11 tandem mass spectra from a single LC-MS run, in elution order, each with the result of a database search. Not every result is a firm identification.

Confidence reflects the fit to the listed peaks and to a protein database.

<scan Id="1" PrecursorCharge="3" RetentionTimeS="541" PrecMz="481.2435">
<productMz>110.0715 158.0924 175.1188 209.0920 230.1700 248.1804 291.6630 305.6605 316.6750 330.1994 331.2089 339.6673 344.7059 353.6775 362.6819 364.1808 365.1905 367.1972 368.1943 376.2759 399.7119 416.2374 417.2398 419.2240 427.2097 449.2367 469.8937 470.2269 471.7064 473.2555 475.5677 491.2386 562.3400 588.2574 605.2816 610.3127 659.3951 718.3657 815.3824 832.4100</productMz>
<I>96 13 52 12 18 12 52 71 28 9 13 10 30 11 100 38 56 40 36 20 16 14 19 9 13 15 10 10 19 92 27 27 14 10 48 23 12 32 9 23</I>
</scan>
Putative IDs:
- (tmt)-AGDHNLNC(cam)GVR | 0.99
Modifications: a TMT 6/10/11-plex tag on the N-terminus and carbamidomethylation on C8
Theoretical neutral mass: 1440.7095 Da
Matched intensity: 63%
Assigned peaks: immonium H = 110.0715, y1-NH3 = 158.0924, y1 = 175.1188, whole tag = 230.1700, b4++ = 305.6605, y3 = 331.2089, b5-H2O++ = 353.6775, b5++ = 362.6819, internal HNL = 365.1905, b6++ = 419.2240, b3 = 473.2555, prec-NH3+++ = 475.5677, y4 = 491.2386, y5-NH3 = 588.2574, y5 = 605.2816, b4 = 610.3127, y6 = 718.3657, y7-NH3 = 815.3824, y7 = 832.4100

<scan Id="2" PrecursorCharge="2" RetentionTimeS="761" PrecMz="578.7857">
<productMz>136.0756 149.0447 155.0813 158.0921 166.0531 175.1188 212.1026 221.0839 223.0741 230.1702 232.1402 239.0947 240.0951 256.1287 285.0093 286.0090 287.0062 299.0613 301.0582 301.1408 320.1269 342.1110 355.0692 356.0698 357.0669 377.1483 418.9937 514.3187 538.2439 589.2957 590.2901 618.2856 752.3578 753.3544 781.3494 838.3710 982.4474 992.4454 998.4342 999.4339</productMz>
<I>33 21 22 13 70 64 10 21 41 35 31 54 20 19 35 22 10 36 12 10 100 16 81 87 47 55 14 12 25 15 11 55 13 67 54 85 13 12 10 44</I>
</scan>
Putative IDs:
- (tmt)-MNNYTER | 0.30
- another sequence or form | 0.70
Assigned peaks: immonium Y = 136.0756, y1-NH3 = 158.0921, y1 = 175.1188, whole tag = 230.1702, b3 = 589.2957, b4 = 752.3578, b6 = 982.4474

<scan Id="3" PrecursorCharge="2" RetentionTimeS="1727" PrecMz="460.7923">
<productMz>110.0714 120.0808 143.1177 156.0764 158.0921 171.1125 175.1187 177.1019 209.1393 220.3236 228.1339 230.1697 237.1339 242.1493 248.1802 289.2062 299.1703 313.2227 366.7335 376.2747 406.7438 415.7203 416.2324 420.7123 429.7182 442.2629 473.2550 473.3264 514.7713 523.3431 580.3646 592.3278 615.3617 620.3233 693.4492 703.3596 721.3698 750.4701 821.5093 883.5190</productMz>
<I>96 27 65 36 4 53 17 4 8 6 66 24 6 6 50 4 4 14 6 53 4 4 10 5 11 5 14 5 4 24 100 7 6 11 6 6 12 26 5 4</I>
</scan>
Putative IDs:
- VAGLGFK(tmt) | 0.99
Modifications: a TMT 6/10/11-plex tag on K7
Theoretical neutral mass: 919.5694 Da
Matched intensity: 56%
Assigned peaks: immonium F = 120.0808, a2 = 143.1177, b2 = 171.1125, b3 = 228.1339, whole tag = 230.1697, internal AGL = 242.1493, internal AGLG = 299.1703, y1 = 376.2747, y2 = 523.3431, y3 = 580.3646, y4 = 693.4492, y5 = 750.4701, y6 = 821.5093

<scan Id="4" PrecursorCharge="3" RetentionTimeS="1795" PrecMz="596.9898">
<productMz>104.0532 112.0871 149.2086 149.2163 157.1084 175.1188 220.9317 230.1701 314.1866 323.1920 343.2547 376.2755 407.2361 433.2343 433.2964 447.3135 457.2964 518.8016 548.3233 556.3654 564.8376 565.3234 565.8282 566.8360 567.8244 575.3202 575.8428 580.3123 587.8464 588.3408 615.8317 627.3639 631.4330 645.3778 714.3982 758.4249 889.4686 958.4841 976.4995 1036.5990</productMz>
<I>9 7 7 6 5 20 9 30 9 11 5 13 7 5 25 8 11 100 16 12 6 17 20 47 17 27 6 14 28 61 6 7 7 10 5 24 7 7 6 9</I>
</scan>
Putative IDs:
- (tmt)-QVVSDMSVS(-h2o)PDGK(tmt) | 0.85
- another sequence or form | 0.15
Modifications: a TMT 6/10/11-plex tag on the N-terminus, dehydration on S9 and a TMT 6/10/11-plex tag on K13
Theoretical neutral mass: 1787.9493 Da
Matched intensity: 33%
Assigned peaks: immonium M = 104.0532, whole tag = 230.1701, y4-H2O++ = 314.1866, y4++ = 323.1920, y1 = 376.2755, y6++ = 407.2361, y2 = 433.2964, b2 = 457.2964, y3 = 548.3233, b3 = 556.3654, y4-H2O = 627.3639, y4 = 645.3778, y5 = 714.3982, b5 = 758.4249, b6 = 889.4686, b7-H2O = 958.4841, b7 = 976.4995

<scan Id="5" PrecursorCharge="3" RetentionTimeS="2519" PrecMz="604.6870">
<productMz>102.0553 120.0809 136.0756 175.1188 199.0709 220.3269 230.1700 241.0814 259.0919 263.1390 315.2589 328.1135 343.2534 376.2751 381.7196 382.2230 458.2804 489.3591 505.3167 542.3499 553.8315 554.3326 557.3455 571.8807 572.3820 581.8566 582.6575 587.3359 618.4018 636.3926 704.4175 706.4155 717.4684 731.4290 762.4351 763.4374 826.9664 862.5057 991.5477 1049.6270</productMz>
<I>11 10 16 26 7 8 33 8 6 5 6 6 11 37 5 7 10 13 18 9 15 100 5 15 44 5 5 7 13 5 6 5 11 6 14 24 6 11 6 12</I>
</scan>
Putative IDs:
- QIAGNAGLEGAIVLEK(tmt) | 0.85
- another sequence or form | 0.15
Modifications: a TMT 6/10/11-plex tag on K16
Theoretical neutral mass: 1811.0356 Da
Matched intensity: 22%
Assigned peaks: immonium E = 102.0553, whole tag = 230.1700, y1 = 376.2751, y2 = 505.3167, y3 = 618.4018, y4 = 717.4684

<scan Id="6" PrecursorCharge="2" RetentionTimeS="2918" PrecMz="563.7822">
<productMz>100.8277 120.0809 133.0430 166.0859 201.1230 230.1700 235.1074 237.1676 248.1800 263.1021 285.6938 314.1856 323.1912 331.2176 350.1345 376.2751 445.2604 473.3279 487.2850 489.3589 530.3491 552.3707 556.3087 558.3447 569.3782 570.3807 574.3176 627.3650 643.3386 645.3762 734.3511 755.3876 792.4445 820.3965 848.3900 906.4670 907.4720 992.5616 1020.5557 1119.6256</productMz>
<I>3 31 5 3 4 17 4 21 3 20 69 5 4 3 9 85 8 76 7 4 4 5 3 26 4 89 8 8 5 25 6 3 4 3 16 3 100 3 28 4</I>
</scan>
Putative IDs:
- (tmt)-WASC(cam)NIF | 0.70
- another sequence or form | 0.30
Assigned peaks: immonium F = 120.0809, immonium C(cam) = 133.0430, y1 = 166.0859, whole tag = 230.1700, b2 = 487.2850, b3-H2O = 556.3087, b3 = 574.3176, b4 = 734.3511, a5 = 820.3965, b5 = 848.3900

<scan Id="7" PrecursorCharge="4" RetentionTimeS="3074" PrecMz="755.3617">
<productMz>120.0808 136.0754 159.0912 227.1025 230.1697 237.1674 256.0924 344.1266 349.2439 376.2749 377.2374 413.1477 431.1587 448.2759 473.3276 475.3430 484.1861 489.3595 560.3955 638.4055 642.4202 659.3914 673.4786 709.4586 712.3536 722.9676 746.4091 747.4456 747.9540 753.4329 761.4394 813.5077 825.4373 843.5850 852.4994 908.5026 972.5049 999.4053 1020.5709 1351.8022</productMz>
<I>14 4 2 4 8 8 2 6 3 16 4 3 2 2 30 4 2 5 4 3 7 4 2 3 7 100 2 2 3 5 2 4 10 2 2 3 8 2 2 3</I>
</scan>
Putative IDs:
- (tmt)-M(ox)ATYIFPMDSAFYSGTDESGEPK(tmt) | 0.90
Modifications: a TMT 6/10/11-plex tag on the N-terminus, oxidation on M1 and a TMT 6/10/11-plex tag on K23
Theoretical neutral mass: 3017.4080 Da
Matched intensity: 41%
Assigned peaks: immonium F = 120.0808, immonium Y = 136.0754, whole tag = 230.1697, y2++ = 237.1674, internal PMD = 344.1266, y1 = 376.2749, internal PMDS = 431.1587, y2 = 473.3276, y4 = 659.3914, b4 = 712.3536, b5-CH4SO = 761.4394, b5 = 825.4373, b6-CH4SO = 908.5026, b6 = 972.5049

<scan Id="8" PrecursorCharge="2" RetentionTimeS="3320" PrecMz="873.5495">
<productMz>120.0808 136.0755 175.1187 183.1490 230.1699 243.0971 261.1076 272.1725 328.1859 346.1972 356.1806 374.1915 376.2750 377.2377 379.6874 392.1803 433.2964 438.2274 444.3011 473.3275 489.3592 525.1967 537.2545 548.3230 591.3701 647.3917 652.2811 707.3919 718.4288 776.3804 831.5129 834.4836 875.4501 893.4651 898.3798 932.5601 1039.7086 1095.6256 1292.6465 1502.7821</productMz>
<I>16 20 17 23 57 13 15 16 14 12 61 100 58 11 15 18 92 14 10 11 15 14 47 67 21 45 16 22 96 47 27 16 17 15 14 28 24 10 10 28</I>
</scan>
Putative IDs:
- (tmt)-FQTTPIGLAVLK(tmt) | 0.55
- another sequence or form | 0.45
Assigned peaks: immonium F = 120.0808, whole tag = 230.1699, y1 = 376.2750, b1 = 377.2377, y2 = 489.3592, b4 = 707.3919, y8 = 1039.7086

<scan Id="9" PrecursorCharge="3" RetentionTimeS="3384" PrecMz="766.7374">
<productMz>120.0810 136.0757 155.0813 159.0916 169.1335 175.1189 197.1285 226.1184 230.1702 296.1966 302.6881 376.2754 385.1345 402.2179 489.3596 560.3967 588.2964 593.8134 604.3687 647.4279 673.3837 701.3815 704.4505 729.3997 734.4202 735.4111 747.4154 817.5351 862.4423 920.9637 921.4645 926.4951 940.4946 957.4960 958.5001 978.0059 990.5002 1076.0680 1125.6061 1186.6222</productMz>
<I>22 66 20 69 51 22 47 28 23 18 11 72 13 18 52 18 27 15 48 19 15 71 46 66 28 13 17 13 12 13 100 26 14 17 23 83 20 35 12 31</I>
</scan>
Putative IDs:
- (tmt)-GDWIPGAWPVQDGW(diox)VVVR | 0.80
- another sequence or form | 0.20
Assigned peaks: immonium W = 159.0916, y1 = 175.1189, internal PGA = 226.1184, whole tag = 230.1702, b2 = 402.2179, b3 = 588.2964, y10++ = 593.8134, a4 = 673.3837, b4 = 701.3815, y6 = 747.4154, y7 = 862.4423, b7 = 926.4951, y8 = 990.5002, y10 = 1186.6222

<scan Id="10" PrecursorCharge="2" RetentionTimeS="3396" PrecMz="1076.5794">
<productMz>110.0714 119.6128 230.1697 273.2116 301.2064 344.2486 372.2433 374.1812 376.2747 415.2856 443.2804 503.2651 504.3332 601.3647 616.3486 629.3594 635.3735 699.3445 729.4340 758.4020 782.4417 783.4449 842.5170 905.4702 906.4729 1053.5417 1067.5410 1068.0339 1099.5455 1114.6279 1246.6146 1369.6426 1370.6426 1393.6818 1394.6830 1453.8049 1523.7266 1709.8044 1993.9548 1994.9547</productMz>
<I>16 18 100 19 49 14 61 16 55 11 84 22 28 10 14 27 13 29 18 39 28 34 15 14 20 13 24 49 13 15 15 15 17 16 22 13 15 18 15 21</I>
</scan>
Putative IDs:
- (tmt)-SADIILGNTPLEPLDHAF | 0.90
Modifications: a TMT 6/10/11-plex tag on the N-terminus
Theoretical neutral mass: 2151.1415 Da
Matched intensity: 25%
Assigned peaks: immonium H = 110.0714, whole tag = 230.1697, y3 = 374.1812, b3 = 503.2651, b4 = 616.3486, y6 = 699.3445, b5 = 729.4340, b6 = 842.5170, b9 = 1114.6279, b12 = 1453.8049

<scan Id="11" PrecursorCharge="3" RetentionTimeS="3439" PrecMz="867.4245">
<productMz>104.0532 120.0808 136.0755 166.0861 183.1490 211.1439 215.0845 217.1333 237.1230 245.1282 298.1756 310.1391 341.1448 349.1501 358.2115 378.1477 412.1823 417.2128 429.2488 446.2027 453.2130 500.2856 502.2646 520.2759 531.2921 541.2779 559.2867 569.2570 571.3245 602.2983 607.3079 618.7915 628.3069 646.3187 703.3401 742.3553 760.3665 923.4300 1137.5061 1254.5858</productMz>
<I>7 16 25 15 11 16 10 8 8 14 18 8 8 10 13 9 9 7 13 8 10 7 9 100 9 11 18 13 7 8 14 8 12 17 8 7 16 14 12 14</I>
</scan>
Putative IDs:
- (tmt)-DAADGTYMTVPFLAAAAGPDAQAF | 0.90
Modifications: a TMT 6/10/11-plex tag on the N-terminus
Theoretical neutral mass: 2599.2467 Da
Matched intensity: 40%
Assigned peaks: immonium M = 104.0532, immonium F = 120.0808, immonium Y = 136.0755, y1 = 166.0861, y2 = 237.1230, internal TVP = 298.1756, internal AGPD = 341.1448, internal PFL = 358.2115, internal PDAQ = 412.1823, internal PFLA = 429.2488, internal PFLAA = 500.2856, internal PFLAAA = 571.3245, b4 = 602.2983, b6-H2O = 742.3553, b6 = 760.3665, b7 = 923.4300, b9-H2O = 1137.5061, b10 = 1254.5858

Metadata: Species of origin: Oceanidesulfovibrio marinus. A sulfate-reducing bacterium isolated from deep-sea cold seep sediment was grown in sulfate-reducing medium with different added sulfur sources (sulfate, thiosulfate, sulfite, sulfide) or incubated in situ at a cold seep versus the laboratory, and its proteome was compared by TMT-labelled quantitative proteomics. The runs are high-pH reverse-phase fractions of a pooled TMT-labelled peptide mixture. Conditions of this sample: run type: fraction series; strain: CS1; material: cells. Proteolysis: trypsin. The instrument in this experiment was Q Exactive Plus; ions were fragmented by HCD.